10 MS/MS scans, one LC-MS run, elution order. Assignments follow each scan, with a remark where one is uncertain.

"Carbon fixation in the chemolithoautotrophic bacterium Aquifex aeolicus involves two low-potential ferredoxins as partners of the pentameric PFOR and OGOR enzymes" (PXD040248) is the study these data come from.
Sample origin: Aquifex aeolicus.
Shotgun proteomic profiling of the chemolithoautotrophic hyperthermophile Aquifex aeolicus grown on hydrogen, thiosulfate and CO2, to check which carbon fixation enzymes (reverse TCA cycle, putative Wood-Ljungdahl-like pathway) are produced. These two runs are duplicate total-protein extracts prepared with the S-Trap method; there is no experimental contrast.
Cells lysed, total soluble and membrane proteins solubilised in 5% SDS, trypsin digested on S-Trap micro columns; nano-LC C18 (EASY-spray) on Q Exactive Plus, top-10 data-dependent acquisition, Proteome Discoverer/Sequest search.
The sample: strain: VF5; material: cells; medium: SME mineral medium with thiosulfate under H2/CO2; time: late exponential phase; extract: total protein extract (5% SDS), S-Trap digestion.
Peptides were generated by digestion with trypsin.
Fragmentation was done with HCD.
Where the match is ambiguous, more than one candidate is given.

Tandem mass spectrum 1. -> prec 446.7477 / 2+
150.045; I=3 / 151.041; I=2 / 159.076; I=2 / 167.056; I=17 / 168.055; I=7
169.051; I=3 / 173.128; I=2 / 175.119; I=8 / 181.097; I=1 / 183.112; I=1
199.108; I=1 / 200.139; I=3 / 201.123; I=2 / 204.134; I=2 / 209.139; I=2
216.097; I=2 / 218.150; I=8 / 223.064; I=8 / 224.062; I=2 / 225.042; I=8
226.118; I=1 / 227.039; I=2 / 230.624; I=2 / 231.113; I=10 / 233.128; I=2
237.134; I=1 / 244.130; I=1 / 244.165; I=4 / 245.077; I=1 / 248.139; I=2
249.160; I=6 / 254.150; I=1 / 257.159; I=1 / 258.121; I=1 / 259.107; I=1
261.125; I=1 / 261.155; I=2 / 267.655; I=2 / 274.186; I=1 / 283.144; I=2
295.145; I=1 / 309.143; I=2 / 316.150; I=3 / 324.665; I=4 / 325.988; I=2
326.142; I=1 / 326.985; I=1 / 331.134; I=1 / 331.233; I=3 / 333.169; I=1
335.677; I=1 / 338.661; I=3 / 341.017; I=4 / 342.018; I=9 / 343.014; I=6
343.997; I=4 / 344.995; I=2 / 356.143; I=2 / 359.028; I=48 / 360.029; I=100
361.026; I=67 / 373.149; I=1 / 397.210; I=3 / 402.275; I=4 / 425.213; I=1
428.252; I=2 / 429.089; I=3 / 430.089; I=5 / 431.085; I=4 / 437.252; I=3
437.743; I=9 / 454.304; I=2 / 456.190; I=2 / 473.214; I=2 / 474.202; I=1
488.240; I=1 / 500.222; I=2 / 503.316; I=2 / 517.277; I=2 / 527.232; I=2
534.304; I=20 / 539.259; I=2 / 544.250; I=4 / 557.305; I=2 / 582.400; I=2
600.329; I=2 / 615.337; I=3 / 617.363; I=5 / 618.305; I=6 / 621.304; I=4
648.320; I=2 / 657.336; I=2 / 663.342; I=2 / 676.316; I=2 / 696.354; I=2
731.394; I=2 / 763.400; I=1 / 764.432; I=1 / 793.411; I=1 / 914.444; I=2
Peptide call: QFNTAIAK
Match confidence: 90%
Share of listed intensity explained: 10%; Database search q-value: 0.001; Protein: Leucine--tRNA ligase subunit beta (leuS', O67646); Order not fixed by the main ion series: A7-K8
Matched peaks: 200.14 is y(2)-H2O, 201.12 is y(2)-NH3, 218.15 is y(2), 248.14 is a(2), 258.12 is b(2)-H2O, 259.11 is b(2)-NH3, 331.23 is y(3), 373.15 is b(3)-NH3, 402.28 is y(4), 437.74 is p-H2O++, 473.21 is b(4)-H2O, 474.20 is b(4)-NH3, 503.32 is y(5), 544.25 is b(5)-H2O, 600.33 is y(6)-NH3, 617.36 is y(6), 657.34 is b(6)-H2O, 764.43 is y(7)

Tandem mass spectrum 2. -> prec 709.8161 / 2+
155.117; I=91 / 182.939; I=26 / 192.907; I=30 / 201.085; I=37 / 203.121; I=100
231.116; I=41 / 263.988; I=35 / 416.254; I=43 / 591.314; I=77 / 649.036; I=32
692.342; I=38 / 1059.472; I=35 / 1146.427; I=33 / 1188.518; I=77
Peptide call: VMEDSEHPEFAK
Match confidence: 90%
Share of listed intensity explained: 47%; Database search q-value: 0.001; Protein: 3-isopropylmalate dehydratase small subunit (leuD, O67399); Order not fixed by the main ion series: V1-M2, D4-H7, P8-K12
Matched peaks: 203.12 is a(2), 231.12 is b(2), 591.31 is y(5), 1059.47 is y(9), 1188.52 is y(10)

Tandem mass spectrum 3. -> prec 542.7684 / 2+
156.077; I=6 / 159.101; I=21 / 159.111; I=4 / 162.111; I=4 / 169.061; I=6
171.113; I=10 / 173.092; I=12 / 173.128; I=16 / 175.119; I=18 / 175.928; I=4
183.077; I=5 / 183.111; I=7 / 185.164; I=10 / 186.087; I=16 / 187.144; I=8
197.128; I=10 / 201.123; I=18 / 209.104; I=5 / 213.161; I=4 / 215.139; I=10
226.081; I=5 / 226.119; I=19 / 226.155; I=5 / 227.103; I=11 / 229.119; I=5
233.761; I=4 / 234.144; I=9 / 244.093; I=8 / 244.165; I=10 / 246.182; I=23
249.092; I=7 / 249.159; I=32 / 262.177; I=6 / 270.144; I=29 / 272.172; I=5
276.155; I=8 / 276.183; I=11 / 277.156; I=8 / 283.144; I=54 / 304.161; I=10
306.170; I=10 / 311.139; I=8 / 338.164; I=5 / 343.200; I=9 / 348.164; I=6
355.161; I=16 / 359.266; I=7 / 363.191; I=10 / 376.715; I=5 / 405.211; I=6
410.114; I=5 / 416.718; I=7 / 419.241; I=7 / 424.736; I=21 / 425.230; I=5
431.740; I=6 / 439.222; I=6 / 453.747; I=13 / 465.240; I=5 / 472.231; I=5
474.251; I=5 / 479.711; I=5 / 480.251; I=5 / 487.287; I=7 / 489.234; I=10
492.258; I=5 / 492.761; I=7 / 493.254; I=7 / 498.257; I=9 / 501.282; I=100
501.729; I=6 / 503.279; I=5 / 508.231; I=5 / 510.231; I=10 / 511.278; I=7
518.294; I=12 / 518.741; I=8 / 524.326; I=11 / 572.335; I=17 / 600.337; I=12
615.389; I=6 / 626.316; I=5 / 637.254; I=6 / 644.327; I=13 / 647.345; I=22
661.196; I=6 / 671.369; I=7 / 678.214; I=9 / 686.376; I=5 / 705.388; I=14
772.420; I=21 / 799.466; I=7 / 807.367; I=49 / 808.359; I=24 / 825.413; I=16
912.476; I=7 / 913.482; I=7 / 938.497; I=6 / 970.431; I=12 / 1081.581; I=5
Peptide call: LYC(cam)ELTER via the M+1 peak
Match confidence: 90%
Share of listed intensity explained: 15%; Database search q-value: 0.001; Protein: Hydrogenase regulation HoxX (hoxX, O67224); Order not fixed by the main ion series: none
Matched peaks: 175.12 is y(1), 249.16 is a(2), 277.16 is b(2), 304.16 is y(2), 405.21 is y(3), 518.29 is y(4), 647.35 is y(5), 807.37 is y(6), 970.43 is y(7)

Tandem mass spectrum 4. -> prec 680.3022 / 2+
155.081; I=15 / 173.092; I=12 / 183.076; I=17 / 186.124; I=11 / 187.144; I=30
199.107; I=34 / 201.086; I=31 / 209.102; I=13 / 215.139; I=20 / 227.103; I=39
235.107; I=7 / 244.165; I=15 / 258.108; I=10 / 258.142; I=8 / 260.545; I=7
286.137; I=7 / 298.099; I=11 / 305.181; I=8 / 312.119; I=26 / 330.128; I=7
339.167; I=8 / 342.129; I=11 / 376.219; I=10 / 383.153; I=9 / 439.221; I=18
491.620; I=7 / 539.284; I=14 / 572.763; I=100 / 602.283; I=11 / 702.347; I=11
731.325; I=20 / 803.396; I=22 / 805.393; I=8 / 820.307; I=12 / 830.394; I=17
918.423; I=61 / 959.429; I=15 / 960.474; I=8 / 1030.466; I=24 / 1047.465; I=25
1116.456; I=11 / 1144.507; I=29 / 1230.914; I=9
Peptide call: EAEAEVEYYEK
Match confidence: 99%
Share of listed intensity explained: 27%; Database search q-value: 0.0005; Protein: Isoleucine--tRNA ligase (ileS, O66651); Order not fixed by the main ion series: E1-A2, Y9-K11
Matched peaks: 173.09 is a(2), 183.08 is b(2)-H2O, 201.09 is b(2), 258.14 is y(2)-H2O, 312.12 is b(3)-H2O, 330.13 is b(3), 383.15 is b(4)-H2O, 439.22 is y(3), 602.28 is y(4), 731.33 is y(5), 830.39 is y(6), 959.43 is y(7), 1030.47 is y(8)

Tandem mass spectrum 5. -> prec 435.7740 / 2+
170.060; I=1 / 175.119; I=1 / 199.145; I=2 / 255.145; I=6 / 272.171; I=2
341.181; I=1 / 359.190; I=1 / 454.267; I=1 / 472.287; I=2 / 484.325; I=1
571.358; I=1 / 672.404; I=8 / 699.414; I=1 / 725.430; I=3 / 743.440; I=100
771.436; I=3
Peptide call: STVVVIPR
Match confidence: 75%
Matched peaks: 175.12 is y(1), 255.15 is y(2)-NH3, 272.17 is y(2), 484.33 is y(4)

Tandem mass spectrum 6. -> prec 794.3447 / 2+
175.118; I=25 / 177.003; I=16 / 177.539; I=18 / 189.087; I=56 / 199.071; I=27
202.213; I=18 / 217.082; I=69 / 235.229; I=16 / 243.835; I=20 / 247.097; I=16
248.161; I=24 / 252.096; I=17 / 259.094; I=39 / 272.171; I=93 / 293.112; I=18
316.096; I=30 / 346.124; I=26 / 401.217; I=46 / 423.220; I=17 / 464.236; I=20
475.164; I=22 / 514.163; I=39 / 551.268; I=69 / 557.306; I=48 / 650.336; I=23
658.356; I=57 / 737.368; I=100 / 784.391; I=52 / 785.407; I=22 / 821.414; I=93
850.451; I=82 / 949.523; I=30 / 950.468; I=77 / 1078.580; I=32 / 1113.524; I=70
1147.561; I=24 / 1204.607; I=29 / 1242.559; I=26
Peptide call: SEEEYEYTGVEPR
Match confidence: 99%
Share of listed intensity explained: 53%; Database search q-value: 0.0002; Protein: citrate synthase (unknown stereospecificity) (gltA, O66541); Order not fixed by the main ion series: S1-E2, G9-V10
Matched peaks: 175.12 is y(1), 189.09 is a(2), 199.07 is b(2)-H2O, 217.08 is b(2), 259.09 is int. EE, 272.17 is y(2), 293.11 is int. EY, 346.12 is b(3), 401.22 is y(3), 475.16 is b(4), 557.31 is y(5), 658.36 is y(6), 821.41 is y(7), 950.47 is y(8), 1113.52 is y(9), 1242.56 is y(10)

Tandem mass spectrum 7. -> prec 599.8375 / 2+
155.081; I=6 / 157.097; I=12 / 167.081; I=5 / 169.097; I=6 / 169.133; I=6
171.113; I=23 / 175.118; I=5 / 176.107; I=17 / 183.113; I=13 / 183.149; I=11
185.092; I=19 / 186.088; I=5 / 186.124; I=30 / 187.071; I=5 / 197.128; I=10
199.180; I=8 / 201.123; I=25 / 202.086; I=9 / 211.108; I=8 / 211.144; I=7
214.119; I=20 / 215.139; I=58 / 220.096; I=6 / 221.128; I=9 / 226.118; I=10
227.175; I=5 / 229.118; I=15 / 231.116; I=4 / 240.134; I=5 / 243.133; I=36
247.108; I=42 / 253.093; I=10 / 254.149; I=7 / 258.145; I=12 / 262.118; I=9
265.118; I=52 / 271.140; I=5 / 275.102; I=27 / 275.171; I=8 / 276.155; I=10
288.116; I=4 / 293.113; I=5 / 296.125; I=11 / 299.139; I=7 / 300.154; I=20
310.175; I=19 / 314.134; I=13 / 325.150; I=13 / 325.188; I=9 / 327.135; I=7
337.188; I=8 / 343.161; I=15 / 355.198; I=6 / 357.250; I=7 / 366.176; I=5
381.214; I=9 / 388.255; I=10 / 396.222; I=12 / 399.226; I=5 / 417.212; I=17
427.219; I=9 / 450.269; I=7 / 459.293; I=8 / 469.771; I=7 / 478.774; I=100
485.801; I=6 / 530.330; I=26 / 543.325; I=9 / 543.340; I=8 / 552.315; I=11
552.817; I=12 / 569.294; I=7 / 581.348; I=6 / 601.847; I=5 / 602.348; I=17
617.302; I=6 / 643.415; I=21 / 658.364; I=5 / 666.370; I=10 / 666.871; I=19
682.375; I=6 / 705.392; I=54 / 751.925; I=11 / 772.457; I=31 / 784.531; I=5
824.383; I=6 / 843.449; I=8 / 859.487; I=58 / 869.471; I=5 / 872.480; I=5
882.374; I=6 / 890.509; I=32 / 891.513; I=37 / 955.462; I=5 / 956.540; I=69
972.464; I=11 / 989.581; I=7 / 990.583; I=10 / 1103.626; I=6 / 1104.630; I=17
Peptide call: LEPSEIAALGAK
Match confidence: 99%
Share of listed intensity explained: 35%; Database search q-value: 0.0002; Protein: Rieske-I iron sulfur protein (petA, O66460); Order not fixed by the main ion series: L1-E2, G10-K12
Matched peaks: 201.12 is y(2)-NH3, 215.14 is a(2), 243.13 is b(2), 258.15 is y(3)-NH3, 275.17 is y(3), 296.13 is int. EPS-H2O, 314.13 is int. EPS, 388.26 is y(4), 399.23 is a(4), 427.22 is b(4), 459.29 is y(5), 469.77 is y(10)-H2O++, 478.77 is y(10)++, 530.33 is y(6), 569.29 is int. PSEIAA, 643.42 is y(7), 772.46 is y(8), 859.49 is y(9), 956.54 is y(10)

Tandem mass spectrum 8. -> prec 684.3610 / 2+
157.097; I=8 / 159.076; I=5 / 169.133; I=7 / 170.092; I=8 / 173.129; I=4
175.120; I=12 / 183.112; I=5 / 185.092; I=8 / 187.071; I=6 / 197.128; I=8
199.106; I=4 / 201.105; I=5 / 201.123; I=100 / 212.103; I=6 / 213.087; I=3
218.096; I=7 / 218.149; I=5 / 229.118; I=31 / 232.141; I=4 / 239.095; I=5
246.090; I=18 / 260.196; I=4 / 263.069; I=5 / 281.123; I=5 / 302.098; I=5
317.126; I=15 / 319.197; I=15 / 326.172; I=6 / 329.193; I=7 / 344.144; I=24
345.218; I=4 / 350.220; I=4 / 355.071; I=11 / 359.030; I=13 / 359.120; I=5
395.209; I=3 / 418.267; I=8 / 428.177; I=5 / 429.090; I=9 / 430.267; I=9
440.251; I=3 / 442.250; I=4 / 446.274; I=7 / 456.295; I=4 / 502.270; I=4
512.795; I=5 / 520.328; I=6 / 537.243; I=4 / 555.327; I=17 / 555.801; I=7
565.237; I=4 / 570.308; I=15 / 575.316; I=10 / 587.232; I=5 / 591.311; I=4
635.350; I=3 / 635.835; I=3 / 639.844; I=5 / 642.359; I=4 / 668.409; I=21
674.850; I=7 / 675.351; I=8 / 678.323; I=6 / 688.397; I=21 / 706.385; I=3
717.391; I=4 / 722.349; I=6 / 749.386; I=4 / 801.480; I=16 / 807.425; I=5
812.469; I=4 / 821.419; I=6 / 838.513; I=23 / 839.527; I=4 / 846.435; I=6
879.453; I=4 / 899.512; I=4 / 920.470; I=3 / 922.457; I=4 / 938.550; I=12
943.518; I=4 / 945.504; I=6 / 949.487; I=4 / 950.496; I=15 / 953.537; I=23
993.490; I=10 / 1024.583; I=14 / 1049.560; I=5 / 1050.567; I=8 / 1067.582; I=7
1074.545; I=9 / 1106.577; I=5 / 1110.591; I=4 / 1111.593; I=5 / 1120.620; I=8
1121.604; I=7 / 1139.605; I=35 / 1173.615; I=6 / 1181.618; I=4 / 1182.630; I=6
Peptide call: DIDADGILHVTAK
Match confidence: 99%
Share of listed intensity explained: 43%; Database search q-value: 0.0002; Protein: Chaperone protein DnaK (dnaK, O67118); Order not fixed by the main ion series: D1-I2, A12-K13
Matched peaks: 159.08 is int. DA-CO, 187.07 is int. DA, 201.12 is a(2), 218.15 is y(2), 229.12 is b(2), 302.10 is int. DAD, 319.20 is y(3), 344.14 is b(3), 350.22 is int. LHV, 359.12 is int. DADG, 418.27 is y(4), 512.80 is y(10)++, 555.33 is y(5), 570.31 is y(11)++, 587.23 is b(6), 668.41 is y(6), 675.35 is p-H2O++, 838.51 is y(8), 953.54 is y(9), 1024.58 is y(10), 1121.60 is y(11)-H2O, 1139.61 is y(11)

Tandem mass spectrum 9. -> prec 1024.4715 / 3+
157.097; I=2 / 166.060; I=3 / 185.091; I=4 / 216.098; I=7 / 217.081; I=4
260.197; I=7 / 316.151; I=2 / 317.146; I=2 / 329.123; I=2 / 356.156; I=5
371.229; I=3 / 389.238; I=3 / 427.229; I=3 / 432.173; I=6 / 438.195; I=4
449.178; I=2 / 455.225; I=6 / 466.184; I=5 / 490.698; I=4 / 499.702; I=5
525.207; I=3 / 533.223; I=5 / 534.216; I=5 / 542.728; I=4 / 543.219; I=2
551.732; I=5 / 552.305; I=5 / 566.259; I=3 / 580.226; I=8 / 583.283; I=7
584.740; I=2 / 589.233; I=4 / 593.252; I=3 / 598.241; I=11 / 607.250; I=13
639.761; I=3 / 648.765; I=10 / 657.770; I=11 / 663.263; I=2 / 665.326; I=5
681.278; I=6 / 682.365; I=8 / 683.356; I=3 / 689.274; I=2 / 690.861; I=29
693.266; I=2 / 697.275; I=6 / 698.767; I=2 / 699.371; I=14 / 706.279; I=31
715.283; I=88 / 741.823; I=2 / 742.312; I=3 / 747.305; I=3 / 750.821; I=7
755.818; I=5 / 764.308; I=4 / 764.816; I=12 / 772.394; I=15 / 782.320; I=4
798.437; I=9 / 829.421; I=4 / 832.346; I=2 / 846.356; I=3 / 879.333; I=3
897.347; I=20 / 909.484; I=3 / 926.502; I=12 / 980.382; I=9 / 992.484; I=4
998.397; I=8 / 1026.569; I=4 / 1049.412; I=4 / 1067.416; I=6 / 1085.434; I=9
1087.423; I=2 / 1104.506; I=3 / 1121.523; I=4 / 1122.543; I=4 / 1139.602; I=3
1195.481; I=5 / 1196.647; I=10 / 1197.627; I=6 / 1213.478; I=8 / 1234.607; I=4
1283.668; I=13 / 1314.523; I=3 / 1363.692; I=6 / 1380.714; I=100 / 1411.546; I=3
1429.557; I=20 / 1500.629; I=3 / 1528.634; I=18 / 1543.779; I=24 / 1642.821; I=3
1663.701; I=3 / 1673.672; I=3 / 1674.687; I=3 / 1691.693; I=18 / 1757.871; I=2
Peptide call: (fo)-HYHNTTDTSQTDVYPSGNVQVFYELK
Match confidence: 90%
Share of listed intensity explained: 85%; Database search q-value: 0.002; Protein: Outer membrane protein c (oprC, O66812); Order not fixed by the main ion series: N18-V19, L25-K26
Matched peaks: 157.10 is int. PS-CO, 166.06 is b(1), 185.09 is int. PS, 216.10 is int. NT, 217.08 is int. TD, 260.20 is y(2), 316.15 is int. TDV, 317.15 is int. NTT, 329.12 is b(2), 356.16 is int. PSGN, 371.23 is y(3)-H2O, 389.24 is y(3), 432.17 is int. NTTD, 438.20 is a(3), 449.18 is b(7)++, 455.23 is int. PSGNV, 466.18 is b(3), 490.70 is b(8)-H2O++, 499.70 is b(8)++, 534.22 is b(9)-H2O++, 543.22 is b(9)++, 552.31 is y(4), 580.23 is b(4), 583.28 is int. PSGNVQ, 598.24 is b(10)-H2O++, 607.25 is b(10)++, 648.77 is b(11)-H2O++, 657.77 is b(11)++, 663.26 is b(5)-H2O, 681.28 is b(5), 690.86 is y(12)++, 699.37 is y(5), 706.28 is b(12)-H2O++, 715.28 is b(12)++, 755.82 is b(13)-H2O++, 764.31 is b(6)-H2O, 764.82 is b(13)++, 772.39 is y(13)++, 782.32 is b(6), 798.44 is y(6), 846.36 is b(14)++, 879.33 is b(7)-H2O, 897.35 is b(7), 909.48 is y(7)-NH3, 926.50 is y(7), 980.38 is b(8)-H2O, 998.40 is b(8), 1067.42 is b(9)-H2O, 1085.43 is b(9), 1139.60 is y(9), 1195.48 is b(10)-H2O, 1196.65 is y(10), 1213.48 is b(10), 1283.67 is y(11), 1314.52 is b(11), 1363.69 is y(12)-NH3, 1380.71 is y(12), 1411.55 is b(12)-H2O, 1429.56 is b(12), 1500.63 is a(13), 1528.63 is b(13), 1543.78 is y(13), 1663.70 is a(14), 1673.67 is b(14)-H2O, 1674.69 is b(14)-NH3, 1691.69 is b(14), 1757.87 is y(15)

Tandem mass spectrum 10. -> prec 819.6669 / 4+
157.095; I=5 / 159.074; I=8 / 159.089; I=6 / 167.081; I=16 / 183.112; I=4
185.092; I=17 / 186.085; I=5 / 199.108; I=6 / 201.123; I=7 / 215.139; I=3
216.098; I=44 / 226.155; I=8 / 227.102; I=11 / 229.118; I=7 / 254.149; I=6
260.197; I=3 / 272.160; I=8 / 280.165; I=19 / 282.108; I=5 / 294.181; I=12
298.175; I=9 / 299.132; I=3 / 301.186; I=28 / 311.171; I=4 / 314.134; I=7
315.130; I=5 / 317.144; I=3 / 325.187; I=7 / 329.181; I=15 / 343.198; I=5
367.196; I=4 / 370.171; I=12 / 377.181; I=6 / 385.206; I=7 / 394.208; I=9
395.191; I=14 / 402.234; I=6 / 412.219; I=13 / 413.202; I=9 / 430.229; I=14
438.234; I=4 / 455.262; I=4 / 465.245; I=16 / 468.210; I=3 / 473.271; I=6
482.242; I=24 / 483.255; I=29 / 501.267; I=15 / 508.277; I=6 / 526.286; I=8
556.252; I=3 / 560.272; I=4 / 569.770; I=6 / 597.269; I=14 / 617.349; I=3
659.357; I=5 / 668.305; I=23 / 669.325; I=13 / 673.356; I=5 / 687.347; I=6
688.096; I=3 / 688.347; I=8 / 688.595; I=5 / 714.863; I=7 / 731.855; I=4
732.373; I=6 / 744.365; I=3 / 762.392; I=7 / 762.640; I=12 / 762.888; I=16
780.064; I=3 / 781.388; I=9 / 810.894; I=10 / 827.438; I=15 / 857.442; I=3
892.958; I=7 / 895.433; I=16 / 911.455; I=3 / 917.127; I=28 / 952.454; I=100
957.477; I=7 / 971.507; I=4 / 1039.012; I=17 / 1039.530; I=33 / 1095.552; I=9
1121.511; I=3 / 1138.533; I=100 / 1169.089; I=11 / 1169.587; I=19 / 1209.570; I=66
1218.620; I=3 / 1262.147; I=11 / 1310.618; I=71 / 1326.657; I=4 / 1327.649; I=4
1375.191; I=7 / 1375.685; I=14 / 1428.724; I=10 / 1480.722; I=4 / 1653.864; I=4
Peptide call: LDPSLPESVFLYEMPKPDENLKDEEVLK via the M+1 peak
Match confidence: 99%
Share of listed intensity explained: 24%; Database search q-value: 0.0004; Protein: Isoleucine--tRNA ligase (ileS, O66651); Order not fixed by the main ion series: L1-D2, P3-S4, P15-K16, P17-N20, L21-K22, E24-V26, L27-K28
Matched peaks: 201.12 is a(2), 229.12 is b(2), 260.20 is y(2), 298.18 is a(3), 325.19 is y(8)+++, 385.21 is a(4), 395.19 is b(4)-H2O, 413.20 is b(4), 508.28 is b(5)-H2O, 526.29 is b(5), 617.35 is y(5), 714.86 is y(12)++, 732.37 is y(6), 762.39 is y(26)++++, 762.64 is y(26)++++ iso1, 762.89 is y(26)++++ iso2, 827.44 is y(14)++, 892.96 is y(15)++, 917.13 is y(23)+++, 957.48 is y(16)++, 1039.01 is y(17)++, 1095.55 is y(18)++, 1169.09 is y(19)++, 1169.59 is y(19)++ iso1, 1218.62 is y(20)++, 1262.15 is y(21)++, 1326.66 is y(22)++, 1375.19 is y(23)++, 1375.69 is y(23)++ iso1, 1428.72 is y(12), 1653.86 is y(14)